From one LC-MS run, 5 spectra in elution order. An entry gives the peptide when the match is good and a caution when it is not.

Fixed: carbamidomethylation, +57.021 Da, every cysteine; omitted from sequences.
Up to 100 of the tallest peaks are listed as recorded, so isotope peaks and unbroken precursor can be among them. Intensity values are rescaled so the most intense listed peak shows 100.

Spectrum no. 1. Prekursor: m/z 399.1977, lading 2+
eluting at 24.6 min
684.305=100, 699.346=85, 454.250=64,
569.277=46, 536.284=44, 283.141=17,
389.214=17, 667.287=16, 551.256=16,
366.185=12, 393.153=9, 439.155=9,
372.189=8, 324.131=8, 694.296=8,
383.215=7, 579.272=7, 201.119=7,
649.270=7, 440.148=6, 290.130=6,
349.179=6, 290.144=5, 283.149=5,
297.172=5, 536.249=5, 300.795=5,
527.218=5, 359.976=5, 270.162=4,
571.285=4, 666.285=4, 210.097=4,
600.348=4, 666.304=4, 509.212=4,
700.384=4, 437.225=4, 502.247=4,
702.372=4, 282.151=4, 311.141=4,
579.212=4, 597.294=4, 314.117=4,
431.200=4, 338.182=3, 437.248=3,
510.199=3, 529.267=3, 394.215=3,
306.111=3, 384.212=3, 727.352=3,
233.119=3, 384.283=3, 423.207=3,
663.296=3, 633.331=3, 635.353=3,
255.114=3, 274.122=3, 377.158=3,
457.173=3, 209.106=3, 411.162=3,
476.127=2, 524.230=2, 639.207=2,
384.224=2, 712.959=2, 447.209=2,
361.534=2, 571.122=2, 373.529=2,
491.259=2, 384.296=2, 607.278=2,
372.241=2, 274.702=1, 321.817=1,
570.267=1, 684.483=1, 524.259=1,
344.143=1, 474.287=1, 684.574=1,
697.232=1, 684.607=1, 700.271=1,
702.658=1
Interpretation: unknown
Neutral mass: 796.381 Da

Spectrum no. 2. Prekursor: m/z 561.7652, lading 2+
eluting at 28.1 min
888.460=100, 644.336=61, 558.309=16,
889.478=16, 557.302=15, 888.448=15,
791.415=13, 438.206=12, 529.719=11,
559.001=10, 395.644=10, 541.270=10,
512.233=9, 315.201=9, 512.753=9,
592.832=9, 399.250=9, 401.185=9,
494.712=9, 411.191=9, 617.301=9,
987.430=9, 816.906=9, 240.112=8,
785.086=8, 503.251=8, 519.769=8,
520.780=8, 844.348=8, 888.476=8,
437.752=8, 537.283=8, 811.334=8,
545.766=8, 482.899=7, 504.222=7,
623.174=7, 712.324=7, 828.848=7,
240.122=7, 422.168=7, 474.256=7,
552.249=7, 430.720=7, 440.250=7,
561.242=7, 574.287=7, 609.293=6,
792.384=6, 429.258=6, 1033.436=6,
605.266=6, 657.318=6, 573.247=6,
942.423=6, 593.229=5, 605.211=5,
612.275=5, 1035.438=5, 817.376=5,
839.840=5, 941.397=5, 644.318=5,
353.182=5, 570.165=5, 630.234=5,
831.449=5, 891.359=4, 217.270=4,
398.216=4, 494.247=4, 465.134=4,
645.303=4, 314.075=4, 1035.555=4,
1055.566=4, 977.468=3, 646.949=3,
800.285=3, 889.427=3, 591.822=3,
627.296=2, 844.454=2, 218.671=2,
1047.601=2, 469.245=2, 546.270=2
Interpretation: unassigned
Neutral mass: 1121.516 Da

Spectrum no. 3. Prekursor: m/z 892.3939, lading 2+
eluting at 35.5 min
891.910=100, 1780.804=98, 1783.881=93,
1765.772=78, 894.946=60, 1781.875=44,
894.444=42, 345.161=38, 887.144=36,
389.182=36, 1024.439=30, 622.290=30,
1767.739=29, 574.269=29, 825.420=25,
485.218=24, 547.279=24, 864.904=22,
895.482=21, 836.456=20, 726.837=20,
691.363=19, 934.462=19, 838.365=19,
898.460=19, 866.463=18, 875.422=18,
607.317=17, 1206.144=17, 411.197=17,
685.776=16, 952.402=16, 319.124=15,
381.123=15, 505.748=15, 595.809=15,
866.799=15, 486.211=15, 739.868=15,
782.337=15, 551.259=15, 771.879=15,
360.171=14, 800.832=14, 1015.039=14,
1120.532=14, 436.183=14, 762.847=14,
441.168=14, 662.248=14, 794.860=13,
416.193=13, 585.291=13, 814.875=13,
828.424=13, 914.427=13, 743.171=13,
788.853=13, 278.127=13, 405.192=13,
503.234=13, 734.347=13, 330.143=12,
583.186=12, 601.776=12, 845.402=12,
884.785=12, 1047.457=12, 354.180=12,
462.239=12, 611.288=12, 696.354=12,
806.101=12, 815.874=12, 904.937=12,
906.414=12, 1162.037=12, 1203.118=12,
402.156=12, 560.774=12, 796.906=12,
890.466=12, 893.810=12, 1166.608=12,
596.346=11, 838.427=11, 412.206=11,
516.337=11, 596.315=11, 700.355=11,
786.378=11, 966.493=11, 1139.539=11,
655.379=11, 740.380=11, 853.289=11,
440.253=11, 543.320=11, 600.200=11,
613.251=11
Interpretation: unidentified
Neutral mass: 1782.773 Da

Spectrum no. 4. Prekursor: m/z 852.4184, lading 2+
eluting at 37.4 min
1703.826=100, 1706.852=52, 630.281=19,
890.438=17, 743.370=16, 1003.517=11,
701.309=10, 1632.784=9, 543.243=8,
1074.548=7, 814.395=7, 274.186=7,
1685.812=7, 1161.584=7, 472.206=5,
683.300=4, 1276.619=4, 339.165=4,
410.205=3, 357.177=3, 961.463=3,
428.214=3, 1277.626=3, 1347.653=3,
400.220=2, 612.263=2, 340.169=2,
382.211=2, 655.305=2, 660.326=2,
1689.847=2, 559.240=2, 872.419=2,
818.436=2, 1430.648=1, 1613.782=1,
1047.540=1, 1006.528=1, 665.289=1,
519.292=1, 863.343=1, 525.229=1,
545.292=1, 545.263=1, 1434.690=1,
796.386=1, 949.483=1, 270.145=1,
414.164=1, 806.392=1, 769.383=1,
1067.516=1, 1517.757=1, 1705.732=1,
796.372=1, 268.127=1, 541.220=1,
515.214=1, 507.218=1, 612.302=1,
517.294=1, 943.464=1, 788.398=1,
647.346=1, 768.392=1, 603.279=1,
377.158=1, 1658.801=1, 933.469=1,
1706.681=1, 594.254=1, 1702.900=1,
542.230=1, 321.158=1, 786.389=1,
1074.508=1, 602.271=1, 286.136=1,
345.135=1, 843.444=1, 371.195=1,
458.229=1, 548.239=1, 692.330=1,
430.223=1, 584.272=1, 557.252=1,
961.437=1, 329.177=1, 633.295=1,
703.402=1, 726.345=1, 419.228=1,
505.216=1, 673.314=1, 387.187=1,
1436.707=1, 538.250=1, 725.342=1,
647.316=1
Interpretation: no peptide assigned
Neutral mass: 1702.822 Da

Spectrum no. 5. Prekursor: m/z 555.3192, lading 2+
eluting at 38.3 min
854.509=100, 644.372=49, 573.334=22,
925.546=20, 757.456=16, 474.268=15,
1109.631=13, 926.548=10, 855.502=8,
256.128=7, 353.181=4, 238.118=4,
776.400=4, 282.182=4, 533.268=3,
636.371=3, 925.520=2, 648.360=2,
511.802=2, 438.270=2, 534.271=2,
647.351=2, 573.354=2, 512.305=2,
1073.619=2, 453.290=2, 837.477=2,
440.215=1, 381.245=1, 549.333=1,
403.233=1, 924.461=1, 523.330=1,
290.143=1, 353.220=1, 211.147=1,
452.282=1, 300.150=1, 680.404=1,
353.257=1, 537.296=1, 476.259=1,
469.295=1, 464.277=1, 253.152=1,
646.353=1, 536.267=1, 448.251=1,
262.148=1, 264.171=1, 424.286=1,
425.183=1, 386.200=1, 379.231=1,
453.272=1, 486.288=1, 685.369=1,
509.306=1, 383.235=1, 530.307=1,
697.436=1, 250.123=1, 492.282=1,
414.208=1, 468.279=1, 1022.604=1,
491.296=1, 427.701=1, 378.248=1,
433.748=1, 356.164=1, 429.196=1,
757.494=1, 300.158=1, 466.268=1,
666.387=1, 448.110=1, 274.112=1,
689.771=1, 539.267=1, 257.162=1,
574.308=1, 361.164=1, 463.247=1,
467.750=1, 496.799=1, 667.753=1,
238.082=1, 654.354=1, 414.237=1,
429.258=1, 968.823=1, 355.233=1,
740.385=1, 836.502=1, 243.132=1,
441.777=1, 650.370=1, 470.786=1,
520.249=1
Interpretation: unknown
Neutral mass: 1108.624 Da

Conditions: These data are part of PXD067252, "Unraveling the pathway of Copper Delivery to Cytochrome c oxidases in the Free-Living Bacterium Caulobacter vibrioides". Derived from Caulobacter vibrioides NA1000. Conditions of this sample: strain: NA1000; material: whole cells. Proteins were subjected to digestion with trypsin. Tandem mass spectra were obtained on timsTOF Pro.